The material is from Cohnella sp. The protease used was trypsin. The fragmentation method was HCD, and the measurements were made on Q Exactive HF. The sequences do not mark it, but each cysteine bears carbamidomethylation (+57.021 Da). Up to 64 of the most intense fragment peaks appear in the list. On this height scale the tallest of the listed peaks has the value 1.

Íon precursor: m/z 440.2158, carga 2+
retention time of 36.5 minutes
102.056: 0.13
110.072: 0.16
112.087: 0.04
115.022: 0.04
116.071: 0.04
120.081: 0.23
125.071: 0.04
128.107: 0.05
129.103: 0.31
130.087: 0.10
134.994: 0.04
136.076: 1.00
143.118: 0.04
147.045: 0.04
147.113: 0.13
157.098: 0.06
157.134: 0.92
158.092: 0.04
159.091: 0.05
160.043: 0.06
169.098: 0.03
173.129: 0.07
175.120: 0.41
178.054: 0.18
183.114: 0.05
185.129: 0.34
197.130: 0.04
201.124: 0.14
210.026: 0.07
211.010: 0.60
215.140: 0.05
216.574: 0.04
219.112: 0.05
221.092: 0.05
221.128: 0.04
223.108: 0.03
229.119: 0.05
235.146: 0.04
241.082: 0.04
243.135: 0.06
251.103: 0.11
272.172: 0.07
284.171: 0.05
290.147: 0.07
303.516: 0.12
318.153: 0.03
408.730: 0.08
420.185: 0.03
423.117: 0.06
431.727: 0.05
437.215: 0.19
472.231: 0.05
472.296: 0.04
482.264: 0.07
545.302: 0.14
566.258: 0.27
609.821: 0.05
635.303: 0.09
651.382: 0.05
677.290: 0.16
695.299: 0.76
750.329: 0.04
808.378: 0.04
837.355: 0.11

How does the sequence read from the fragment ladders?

For precursor m/z 440.2158 and charge 2+: neutral mass 878.417 Da.

y series, C-terminal residue first, counted from water plus a proton (19.018):
y1 175.120: +156.102 = R
y2 290.147: +115.027 = D
y3 437.215: +147.068 = F
y4 566.258: +129.043 = E
y5 695.299: +129.041 = E
y6 808.378: +113.079 = L/I
From the last y ion up to MH+: 71.05 = A

ALEEFDR matches; calculated mass 878.413 Da. Caveat: nothing in these steps tells L from I.

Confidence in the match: firm, 99%
Fragment matches:
| m/z | ion |
|---|---|
| 175.12 | y1 |
| 290.15 | y2 |
| 437.22 | y3 |
| 566.26 | y4 |
| 695.30 | y5 |
| 808.38 | y6 |
| 185.13 | b2 |
| 158.09 | y1-NH3 |
| 420.19 | y3-NH3 |
| 677.29 | y5-H2O |
| 157.13 | a2 |
| 215.14 | int. LE-CO |
| 243.14 | int. LE |
| 102.06 | immonium E |
| 112.09 | immonium R-NH3 |
| 120.08 | immonium F |